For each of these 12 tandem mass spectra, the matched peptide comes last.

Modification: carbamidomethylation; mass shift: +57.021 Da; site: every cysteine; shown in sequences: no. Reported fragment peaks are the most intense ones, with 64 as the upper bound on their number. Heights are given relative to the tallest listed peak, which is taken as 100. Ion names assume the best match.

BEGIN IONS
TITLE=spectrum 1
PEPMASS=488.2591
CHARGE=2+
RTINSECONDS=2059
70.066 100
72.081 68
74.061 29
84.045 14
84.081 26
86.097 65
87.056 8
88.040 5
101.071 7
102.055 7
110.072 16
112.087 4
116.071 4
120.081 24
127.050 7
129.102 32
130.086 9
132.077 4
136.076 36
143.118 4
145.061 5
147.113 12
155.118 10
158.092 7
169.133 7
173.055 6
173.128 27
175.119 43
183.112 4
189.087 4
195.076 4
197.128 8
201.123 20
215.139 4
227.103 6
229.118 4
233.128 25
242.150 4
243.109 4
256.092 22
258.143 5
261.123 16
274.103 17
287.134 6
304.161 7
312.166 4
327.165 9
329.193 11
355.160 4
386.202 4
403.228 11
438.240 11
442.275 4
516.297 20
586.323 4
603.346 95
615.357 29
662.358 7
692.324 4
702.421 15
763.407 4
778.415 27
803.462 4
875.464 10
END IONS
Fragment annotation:
m/z 175.119: y1+ +R
m/z 304.161: y2+ +E
m/z 403.228: y3+ +V
m/z 603.346: y5+ +SL
m/z 803.462: y7+ +TV
m/z 173.055: b2+ +GD
m/z 274.103: b3+ +T
m/z 158.092: y1-NH3+
m/z 287.134: y2-NH3+
m/z 386.202: y3-NH3+
m/z 586.323: y5-NH3+
m/z 256.092: b3-H2O+
m/z 355.160: b4-H2O+
m/z 145.061: a2+
m/z 72.081: V immonium
m/z 74.061: T immonium
m/z 84.045: E-H2O immonium
m/z 86.097: L/I immonium
m/z 88.040: D immonium
m/z 102.055: E immonium
m/z 112.087: R-NH3 immonium
Peptide: GDTVSLVER
Est. probability: 0.99
Mass error: +0.4 ppm | Neutral mass: 974.504 Da

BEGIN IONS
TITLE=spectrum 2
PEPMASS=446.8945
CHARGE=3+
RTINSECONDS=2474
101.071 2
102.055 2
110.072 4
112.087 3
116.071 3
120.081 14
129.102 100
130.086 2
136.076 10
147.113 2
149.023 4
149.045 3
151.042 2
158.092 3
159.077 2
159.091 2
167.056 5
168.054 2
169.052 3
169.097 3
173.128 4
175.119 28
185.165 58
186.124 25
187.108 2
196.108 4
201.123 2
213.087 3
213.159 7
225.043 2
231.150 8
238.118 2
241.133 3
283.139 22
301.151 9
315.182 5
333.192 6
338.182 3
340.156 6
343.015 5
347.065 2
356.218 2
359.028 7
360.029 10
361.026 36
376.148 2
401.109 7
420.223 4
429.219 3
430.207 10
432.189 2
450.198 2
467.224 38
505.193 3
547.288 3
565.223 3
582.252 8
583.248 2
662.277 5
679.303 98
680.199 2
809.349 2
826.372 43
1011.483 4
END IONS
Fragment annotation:
m/z 175.119: y1+ +R
m/z 467.224: y3+ +YE
m/z 582.252: y4+ +D
m/z 679.303: y5+ +P
m/z 340.156: y5++
m/z 826.372: y6+ +F
m/z 1011.483: y8+ +GK
m/z 213.159: b2+ +LV
m/z 158.092: y1-NH3+
m/z 450.198: y3-NH3+
m/z 565.223: y4-NH3+
m/z 662.277: y5-NH3+
m/z 809.349: y6-NH3+
m/z 185.165: a2+
m/z 186.124: GK internal
m/z 213.087: PD internal
m/z 301.151: DGK internal
m/z 333.192: GKF internal
m/z 376.148: PDY internal
m/z 505.193: PDYE internal
m/z 102.055: E immonium
m/z 112.087: R-NH3 immonium
m/z 120.081: F immonium
m/z 136.076: Y immonium
Peptide: LVDGKFPDYER
Est. probability: 0.99
Mass error: +0.1 ppm | Neutral mass: 1337.662 Da

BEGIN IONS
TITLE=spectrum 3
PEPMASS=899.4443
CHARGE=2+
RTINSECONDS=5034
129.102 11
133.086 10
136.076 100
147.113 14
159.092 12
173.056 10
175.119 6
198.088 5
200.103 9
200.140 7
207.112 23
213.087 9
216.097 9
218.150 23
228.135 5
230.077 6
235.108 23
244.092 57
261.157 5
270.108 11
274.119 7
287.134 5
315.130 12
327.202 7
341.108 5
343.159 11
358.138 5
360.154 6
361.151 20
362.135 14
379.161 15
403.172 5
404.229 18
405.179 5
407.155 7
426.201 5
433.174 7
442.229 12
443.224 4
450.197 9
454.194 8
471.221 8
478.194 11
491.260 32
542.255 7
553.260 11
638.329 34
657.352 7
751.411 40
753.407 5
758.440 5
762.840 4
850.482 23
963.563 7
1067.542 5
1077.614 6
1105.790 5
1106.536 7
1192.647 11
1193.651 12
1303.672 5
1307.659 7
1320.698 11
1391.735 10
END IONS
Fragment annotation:
m/z 147.113: y1+ +K
m/z 218.150: y2+ +A
m/z 404.229: y3+ +W
m/z 491.260: y4+ +S
m/z 638.329: y5+ +F
m/z 751.411: y6+ +L
m/z 850.482: y7+ +V
m/z 963.563: y8+ +L
m/z 1077.614: y9+ +N
m/z 1192.647: y10+ +D
m/z 1320.698: y11+ +Q
m/z 1391.735: y12+ +A
m/z 173.056: b2+ +GD
m/z 244.092: b3+ +A
m/z 407.155: b4+ +Y
m/z 478.194: b5+ +A
m/z 129.102: y1-H2O+
m/z 200.140: y2-H2O+
m/z 1303.672: y11-NH3+
m/z 216.097: a3+
m/z 379.161: a4+
m/z 450.197: a5+
m/z 200.103: AQ internal
m/z 207.112: AY-CO internal
m/z 228.135: NL internal
m/z 230.077: DN internal
m/z 235.108: AY internal
m/z 261.157: LF internal
m/z 274.119: SW internal
m/z 315.130: AQD internal
m/z 327.202: NLV internal
m/z 343.159: DNL internal
m/z 358.138: QDN internal
m/z 442.229: DNLV internal
m/z 471.221: QDNL internal
m/z 136.076: Y immonium
m/z 159.092: W immonium
m/z 1193.651: y10+ M+1
Peptide: GDAYAQDNLVLFSWAK
Est. probability: 0.99
Mass error: +0.4 ppm | Neutral mass: 1796.874 Da

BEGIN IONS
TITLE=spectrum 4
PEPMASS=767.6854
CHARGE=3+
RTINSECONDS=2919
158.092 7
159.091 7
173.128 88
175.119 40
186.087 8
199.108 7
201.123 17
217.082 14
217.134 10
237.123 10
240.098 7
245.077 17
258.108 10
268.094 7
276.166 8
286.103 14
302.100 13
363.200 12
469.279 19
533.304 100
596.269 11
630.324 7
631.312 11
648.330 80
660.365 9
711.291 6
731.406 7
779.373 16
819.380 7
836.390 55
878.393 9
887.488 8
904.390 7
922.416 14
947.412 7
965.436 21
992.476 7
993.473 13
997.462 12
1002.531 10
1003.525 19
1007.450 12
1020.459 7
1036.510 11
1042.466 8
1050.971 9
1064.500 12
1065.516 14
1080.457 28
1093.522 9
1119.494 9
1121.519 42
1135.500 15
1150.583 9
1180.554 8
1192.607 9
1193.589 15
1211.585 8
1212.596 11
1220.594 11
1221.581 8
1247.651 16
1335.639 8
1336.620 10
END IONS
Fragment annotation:
m/z 175.119: y1+ +R
m/z 276.166: y2+ +T
m/z 363.200: y3+ +S
m/z 533.304: y5+ +GL
m/z 922.416: y17++
m/z 1050.971: y19++ +QE
m/z 201.123: b2+ +SI
m/z 158.092: y1-NH3+
m/z 630.324: y6-NH3+
m/z 173.128: a2+
m/z 302.100: DEG internal
Peptide: SIQEYRDSAGVDEGM(ox)NGLSTR
Est. probability: 0.90
Mass error: +0.2 ppm | Neutral mass: 2300.034 Da

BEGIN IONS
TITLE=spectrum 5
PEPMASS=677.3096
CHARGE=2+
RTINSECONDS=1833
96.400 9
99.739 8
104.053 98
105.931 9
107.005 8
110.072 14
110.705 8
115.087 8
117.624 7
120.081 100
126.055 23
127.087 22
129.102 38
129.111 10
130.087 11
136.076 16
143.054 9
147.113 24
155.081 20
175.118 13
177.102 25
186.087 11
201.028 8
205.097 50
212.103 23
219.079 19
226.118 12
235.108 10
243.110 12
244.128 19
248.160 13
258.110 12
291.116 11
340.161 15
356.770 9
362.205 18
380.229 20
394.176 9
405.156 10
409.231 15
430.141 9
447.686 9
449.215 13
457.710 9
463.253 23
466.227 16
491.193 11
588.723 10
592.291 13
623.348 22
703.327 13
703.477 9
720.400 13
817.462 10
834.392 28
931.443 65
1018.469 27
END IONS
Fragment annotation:
m/z 147.113: y1+ +K
m/z 248.160: y2+ +T
m/z 362.205: y3+ +N
m/z 463.253: y4+ +T
m/z 592.291: y5+ +E
m/z 834.392: y7+ +NQ
m/z 931.443: y8+ +P
m/z 466.227: y8++
m/z 1018.469: y9+ +S
m/z 205.097: b2+ +FG
m/z 129.102: y1-H2O+
m/z 130.087: y1-NH3+
m/z 703.327: y6-NH3+
m/z 457.710: y8-NH3++
m/z 405.156: b4-H2O+
m/z 177.102: a2+
m/z 212.103: PN internal
m/z 219.079: MS internal
m/z 243.110: NQ internal
m/z 258.110: QE internal
m/z 340.161: PNQ internal
m/z 104.053: M immonium
m/z 120.081: F immonium
Peptide: FGMSPNQETNTK
Est. probability: 0.99
Mass error: +1.2 ppm | Neutral mass: 1352.605 Da

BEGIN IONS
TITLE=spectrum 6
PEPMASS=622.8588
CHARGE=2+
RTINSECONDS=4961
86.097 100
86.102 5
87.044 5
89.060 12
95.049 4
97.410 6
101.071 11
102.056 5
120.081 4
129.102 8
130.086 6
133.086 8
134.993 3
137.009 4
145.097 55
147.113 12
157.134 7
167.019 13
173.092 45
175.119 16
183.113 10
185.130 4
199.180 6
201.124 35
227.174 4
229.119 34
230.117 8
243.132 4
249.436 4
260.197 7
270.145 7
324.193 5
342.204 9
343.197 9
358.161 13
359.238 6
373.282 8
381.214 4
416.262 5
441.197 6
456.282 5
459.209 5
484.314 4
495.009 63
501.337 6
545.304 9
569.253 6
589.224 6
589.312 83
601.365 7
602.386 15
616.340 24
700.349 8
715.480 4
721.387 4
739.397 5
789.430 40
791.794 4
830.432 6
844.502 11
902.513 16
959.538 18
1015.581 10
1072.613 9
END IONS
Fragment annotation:
m/z 147.113: y1+ +K
m/z 260.197: y2+ +L
m/z 373.282: y3+ +I
m/z 501.337: y4+ +Q
m/z 602.386: y5+ +T
m/z 715.480: y6+ +L
m/z 844.502: y7+ +E
m/z 959.538: y8+ +D
m/z 1072.613: y9+ +L
m/z 173.092: b2+ +TA
m/z 129.102: y1-H2O+
m/z 130.086: y1-NH3+
m/z 484.314: y4-NH3+
m/z 145.097: a2+
m/z 343.197: LTQ internal
m/z 358.161: LDE internal
m/z 456.282: LTQI internal
m/z 459.209: DELT internal
m/z 86.097: L/I immonium
m/z 101.071: Q immonium
m/z 102.056: E immonium
Peptide: TALDELTQILK
Est. probability: 0.99
Mass error: +0.5 ppm | Neutral mass: 1243.703 Da

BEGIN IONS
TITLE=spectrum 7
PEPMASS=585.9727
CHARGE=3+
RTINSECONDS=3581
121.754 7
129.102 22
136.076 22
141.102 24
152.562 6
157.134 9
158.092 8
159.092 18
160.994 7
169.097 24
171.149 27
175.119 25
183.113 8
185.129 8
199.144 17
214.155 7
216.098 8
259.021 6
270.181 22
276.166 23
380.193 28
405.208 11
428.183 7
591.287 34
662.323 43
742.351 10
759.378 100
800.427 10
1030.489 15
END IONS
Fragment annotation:
m/z 175.119: y1+ +R
m/z 276.166: y2+ +T
m/z 405.208: y3+ +E
m/z 591.287: y4+ +W
m/z 662.323: y5+ +A
m/z 759.378: y6+ +P
m/z 380.193: y6++
m/z 199.144: b2+ +VV
m/z 270.181: b3+ +A
m/z 158.092: y1-NH3+
m/z 742.351: y6-NH3+
m/z 171.149: a2+
m/z 141.102: PA-CO internal
m/z 157.134: AL-CO internal
m/z 169.097: PA internal
m/z 185.129: AL internal
m/z 159.092: W immonium
Peptide: VVALDTQNGVPAWETR
Est. probability: 0.99
Mass error: +0.6 ppm | Neutral mass: 1754.896 Da

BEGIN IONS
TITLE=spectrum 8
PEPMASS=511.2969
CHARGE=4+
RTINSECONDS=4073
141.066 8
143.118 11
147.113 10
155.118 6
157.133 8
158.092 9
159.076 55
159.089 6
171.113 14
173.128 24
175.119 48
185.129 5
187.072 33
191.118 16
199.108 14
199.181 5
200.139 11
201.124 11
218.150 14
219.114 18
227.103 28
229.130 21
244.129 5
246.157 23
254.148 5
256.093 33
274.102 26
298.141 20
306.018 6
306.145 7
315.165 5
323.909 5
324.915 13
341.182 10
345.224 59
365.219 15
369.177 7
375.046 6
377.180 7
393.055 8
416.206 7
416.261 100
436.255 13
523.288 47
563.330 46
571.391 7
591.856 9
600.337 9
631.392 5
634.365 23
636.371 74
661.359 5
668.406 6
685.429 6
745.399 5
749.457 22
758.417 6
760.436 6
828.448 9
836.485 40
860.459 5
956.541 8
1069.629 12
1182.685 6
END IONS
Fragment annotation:
m/z 175.119: y1+ +R
m/z 246.157: y2+ +A
m/z 345.224: y3+ +V
m/z 416.261: y4+ +A
m/z 563.330: y5+ +F
m/z 634.365: y6+ +A
m/z 860.459: y8+ +PE
m/z 185.129: b2+ +IA
m/z 600.337: b6+
m/z 828.448: b8+ +LD
m/z 956.541: b9+ +K
m/z 1069.629: b10+ +L
m/z 591.856: b11++ +L
m/z 158.092: y1-NH3+
m/z 229.130: y2-NH3+
m/z 745.399: y7-H2O+
m/z 157.133: a2+
m/z 298.141: PEA internal
m/z 315.165: KGE internal
Peptide: IAKGETLDKLLPEAFAVAR
Est. probability: 0.99
Mass error: +0.6 ppm | Neutral mass: 2041.158 Da

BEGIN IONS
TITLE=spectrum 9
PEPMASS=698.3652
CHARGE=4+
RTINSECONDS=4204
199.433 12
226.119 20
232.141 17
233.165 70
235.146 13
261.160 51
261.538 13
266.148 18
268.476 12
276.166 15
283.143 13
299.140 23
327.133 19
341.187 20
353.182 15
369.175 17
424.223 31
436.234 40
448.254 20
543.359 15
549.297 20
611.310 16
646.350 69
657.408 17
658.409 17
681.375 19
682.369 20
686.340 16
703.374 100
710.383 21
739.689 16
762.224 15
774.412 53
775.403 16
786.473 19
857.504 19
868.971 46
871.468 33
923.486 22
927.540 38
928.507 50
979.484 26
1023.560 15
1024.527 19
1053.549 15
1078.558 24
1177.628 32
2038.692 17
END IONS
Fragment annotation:
m/z 276.166: y2+ +TR
m/z 448.254: y4+ +TA
m/z 549.297: y5+ +T
m/z 646.350: y6+ +P
m/z 703.374: y7+ +G
m/z 774.412: y8+ +A
m/z 871.468: y9+ +P
m/z 436.234: y9++
m/z 868.971: y17++
m/z 1024.527: y20++ +PVD
m/z 261.160: b2+ +FI
m/z 424.223: b3+ +Y
m/z 266.148: y5-H2O++
m/z 686.340: y7-NH3+
m/z 923.486: b16-NH3++
m/z 233.165: a2+
m/z 226.119: GPA internal
m/z 299.140: YY-CO internal
m/z 327.133: YY internal
m/z 369.175: GPVD internal
m/z 710.383: PVREEV internal
Peptide: FIYYVGPVDPVREEVVGPAGPTTATR
Est. probability: 0.90
Mass error: -2.6 ppm | Neutral mass: 2789.432 Da

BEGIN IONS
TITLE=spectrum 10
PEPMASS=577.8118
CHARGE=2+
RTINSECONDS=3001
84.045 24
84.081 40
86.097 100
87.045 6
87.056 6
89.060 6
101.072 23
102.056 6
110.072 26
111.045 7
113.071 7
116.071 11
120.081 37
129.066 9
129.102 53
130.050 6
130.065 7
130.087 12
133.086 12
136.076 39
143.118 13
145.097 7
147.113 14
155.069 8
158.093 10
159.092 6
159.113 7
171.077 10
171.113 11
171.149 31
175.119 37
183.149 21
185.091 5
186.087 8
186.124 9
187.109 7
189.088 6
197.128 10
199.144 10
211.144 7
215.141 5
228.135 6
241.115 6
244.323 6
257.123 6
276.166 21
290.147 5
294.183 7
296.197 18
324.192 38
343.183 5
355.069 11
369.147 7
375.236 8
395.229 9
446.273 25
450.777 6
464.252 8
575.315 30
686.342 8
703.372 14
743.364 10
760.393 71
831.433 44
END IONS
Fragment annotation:
m/z 175.119: y1+ +R
m/z 276.166: y2+ +T
m/z 375.236: y3+ +V
m/z 446.273: y4+ +A
m/z 575.315: y5+ +E
m/z 703.372: y6+ +Q
m/z 760.393: y7+ +G
m/z 831.433: y8+ +A
m/z 324.192: b3+ +(pyro)-QLV
m/z 395.229: b4+ +A
m/z 158.093: y1-NH3+
m/z 686.342: y6-NH3+
m/z 343.183: y6-H2O++
m/z 743.364: y7-NH3+
m/z 84.045: a1+
m/z 197.128: a2+
m/z 296.197: a3+
m/z 129.066: AG internal
m/z 143.118: VA-CO internal
m/z 171.113: VA internal
m/z 186.087: GQ internal
m/z 228.135: VAG internal
m/z 257.123: AGQ internal
m/z 86.097: L/I immonium
m/z 101.072: Q immonium
m/z 102.056: E immonium
Peptide: (pyro)-QLVAGQEAVTR
Est. probability: 0.99
Mass error: -0.1 ppm | Neutral mass: 1153.609 Da

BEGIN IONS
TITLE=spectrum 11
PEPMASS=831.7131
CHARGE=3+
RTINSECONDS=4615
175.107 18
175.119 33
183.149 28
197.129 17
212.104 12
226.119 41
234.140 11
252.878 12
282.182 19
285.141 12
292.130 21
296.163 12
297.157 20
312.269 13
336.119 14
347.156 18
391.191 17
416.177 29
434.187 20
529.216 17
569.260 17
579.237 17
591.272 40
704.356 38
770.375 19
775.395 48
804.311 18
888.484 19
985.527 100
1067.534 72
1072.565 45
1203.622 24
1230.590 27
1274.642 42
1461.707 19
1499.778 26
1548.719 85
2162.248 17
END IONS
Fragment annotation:
m/z 175.119: y1+ +R
m/z 391.191: y3+ +SE
m/z 591.272: y5+ +AE
m/z 704.356: y6+ +L
m/z 775.395: y7+ +A
m/z 888.484: y8+ +I
m/z 985.527: y9+ +P
m/z 1072.565: y10+ +S
m/z 1203.622: y11+ +M
m/z 1274.642: y12+ +A
m/z 336.119: b3+ +GDY
m/z 226.119: QP internal
m/z 282.182: PIA internal
m/z 292.130: YQ internal
m/z 297.157: PQA internal
Peptide: GDYQESWQPQAMSPIALAESER
Est. probability: 0.99
Mass error: -4.1 ppm | Neutral mass: 2492.117 Da

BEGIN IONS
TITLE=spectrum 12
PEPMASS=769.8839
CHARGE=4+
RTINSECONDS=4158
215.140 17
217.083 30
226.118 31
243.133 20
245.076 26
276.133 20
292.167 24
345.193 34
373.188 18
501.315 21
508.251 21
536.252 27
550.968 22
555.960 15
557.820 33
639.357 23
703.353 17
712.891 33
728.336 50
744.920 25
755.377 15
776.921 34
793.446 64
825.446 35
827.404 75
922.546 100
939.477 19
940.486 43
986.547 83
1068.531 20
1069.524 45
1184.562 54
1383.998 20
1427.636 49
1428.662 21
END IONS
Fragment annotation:
m/z 501.315: y4+
m/z 986.547: y9+
m/z 557.820: y10++ +K
m/z 639.357: y11++ +Y
m/z 712.891: y12++ +F
m/z 776.921: y14++ +GA
m/z 825.446: y15++ +P
m/z 728.336: b7+
m/z 827.404: b8+ +V
m/z 940.486: b9+ +L
m/z 1069.524: b10+ +E
m/z 1184.562: b11+ +D
m/z 1427.636: b13+ +EN
m/z 922.546: y9-CH4SO+
m/z 744.920: y14-CH4SO++
m/z 793.446: y15-CH4SO++
m/z 215.140: LE-CO internal
m/z 217.083: ED-CO internal
m/z 226.118: PGA internal
m/z 243.133: LE internal
m/z 245.076: ED internal
m/z 276.133: GAF internal
m/z 292.167: YK internal
m/z 373.188: PGAF internal
m/z 536.252: PGAFY internal
Peptide: NADGRVDVLEDENPGAFYKGPM(ox)ALLVNR
Est. probability: 0.90
Mass error: -0.6 ppm | Neutral mass: 3075.506 Da

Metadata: Proteolytic enzyme: trypsin. The instrument was Q Exactive, and the fragmentation method was HCD.